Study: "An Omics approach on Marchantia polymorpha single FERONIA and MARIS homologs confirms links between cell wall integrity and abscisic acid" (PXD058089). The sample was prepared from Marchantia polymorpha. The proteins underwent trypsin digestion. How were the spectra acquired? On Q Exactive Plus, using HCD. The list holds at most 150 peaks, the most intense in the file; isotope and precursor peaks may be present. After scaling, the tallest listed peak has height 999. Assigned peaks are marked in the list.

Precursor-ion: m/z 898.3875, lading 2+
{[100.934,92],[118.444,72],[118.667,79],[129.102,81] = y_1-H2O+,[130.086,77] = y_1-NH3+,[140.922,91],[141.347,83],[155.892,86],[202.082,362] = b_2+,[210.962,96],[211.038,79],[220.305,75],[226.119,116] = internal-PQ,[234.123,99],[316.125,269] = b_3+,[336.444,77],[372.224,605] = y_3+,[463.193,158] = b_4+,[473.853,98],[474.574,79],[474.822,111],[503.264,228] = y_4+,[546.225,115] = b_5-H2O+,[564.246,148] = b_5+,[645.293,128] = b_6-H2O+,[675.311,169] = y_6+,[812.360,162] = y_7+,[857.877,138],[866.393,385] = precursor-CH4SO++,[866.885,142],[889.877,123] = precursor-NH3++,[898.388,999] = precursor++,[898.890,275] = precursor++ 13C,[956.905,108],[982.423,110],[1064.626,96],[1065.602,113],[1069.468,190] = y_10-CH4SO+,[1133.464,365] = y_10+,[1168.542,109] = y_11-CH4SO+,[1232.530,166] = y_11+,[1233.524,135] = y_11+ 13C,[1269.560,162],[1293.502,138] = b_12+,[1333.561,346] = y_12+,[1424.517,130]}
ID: SNNFTVSSM[Oxidation]HGDMPQK (very strong, 99%)
Explained intensity: 73%
Protein: RNA helicase (Mp_4g09540, A0AAF6B849)
Residues: 298-313